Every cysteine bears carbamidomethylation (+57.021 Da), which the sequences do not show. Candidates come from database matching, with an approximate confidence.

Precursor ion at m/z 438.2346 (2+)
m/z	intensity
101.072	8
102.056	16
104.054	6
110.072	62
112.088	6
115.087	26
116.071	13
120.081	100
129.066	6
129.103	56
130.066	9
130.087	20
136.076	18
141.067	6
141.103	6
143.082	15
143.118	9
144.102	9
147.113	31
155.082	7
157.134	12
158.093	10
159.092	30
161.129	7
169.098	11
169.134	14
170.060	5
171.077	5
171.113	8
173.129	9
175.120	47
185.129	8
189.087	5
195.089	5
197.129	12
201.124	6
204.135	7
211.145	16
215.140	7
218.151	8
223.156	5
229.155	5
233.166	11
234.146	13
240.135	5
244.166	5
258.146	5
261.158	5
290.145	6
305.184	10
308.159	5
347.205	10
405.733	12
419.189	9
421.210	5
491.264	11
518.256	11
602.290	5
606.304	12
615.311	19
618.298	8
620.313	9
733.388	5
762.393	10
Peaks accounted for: 147.113: y1, 234.146: y2, 305.184: y3, 491.264: y4, 620.313: y5, 733.388: y6, 143.082: b2, 129.103: y1-H2O, 130.087: y1-NH3, 602.290: y5-H2O, 115.087: a2, 102.056: imm. E, 159.092: imm. W
Candidate sequences:
#1 AALEWASK	very high, 99%
Modifications: none
Molecular formula: C40H62N10O12
Monoisotopic mass: 874.4549 Da
Mass error: -0.3 ppm
Intensity explained: 29%
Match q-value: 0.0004
Taxon: Neurospora crassa
Measured neutral mass: 874.455 Da
Order not fixed by the main ion series: none

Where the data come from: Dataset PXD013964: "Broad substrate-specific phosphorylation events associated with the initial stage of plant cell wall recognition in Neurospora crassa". Species sampled: Neurospora crassa. Conditions of this sample: strain: FGSC 2489; genotype: wild type; medium: Vogel's salts, pre-grown on 2% sucrose; treatment: cellobiose; dose: 0.5%; time: 2 minute. The proteins underwent trypsin digestion. Instrument for these spectra: Q Exactive.